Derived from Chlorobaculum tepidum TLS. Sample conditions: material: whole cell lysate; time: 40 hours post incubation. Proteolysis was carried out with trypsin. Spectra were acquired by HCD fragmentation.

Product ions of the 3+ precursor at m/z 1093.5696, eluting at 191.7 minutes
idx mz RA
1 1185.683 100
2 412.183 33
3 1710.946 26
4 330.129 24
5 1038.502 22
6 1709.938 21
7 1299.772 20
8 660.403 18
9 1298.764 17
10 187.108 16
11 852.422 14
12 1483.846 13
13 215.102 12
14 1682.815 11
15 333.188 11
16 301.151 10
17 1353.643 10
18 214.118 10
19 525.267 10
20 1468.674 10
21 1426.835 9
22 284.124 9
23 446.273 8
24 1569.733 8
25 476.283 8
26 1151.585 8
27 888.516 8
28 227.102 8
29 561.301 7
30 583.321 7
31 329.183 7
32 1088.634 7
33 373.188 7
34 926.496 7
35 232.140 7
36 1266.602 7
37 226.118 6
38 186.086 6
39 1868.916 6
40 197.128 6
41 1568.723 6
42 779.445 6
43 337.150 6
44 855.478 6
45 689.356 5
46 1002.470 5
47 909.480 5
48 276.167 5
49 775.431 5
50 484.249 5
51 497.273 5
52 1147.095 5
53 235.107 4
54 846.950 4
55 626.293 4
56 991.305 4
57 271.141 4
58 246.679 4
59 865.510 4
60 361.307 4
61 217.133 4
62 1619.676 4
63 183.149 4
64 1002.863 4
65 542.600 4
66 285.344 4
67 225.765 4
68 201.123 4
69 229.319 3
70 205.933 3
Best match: VNVGNVTLEPQFLSVLTNSDIWYQDITGR
Confidence in the match: 90%
Calculated monoisotopic mass: 3277.6619 Da
Error: +7.6 ppm
Share of listed intensity explained: 27%
Protein's organism: Chlorobaculum tepidum
Observed mass: 3277.687 Da
Residues whose order the peaks leave open: V1-N2, V3-N5, T7-E9, P10-L16, T17-N18, D20-I21, G28-R29
Peak assignments: y2 = 232.140, y3 = 333.188, y4 = 446.273, y5 = 561.301, y6 = 689.356, y7 = 852.422, y8 = 1038.502, y10 = 1266.602, y11 = 1353.643, y13 = 1568.723, b2 = 214.118, b5 = 484.249, b6 = 583.321, b9 = 926.496, b16 = 1710.946, b8-H2O = 779.445, internal NVG = 271.141, internal LTN = 329.183, internal PQF = 373.188, y13 13C = 1569.733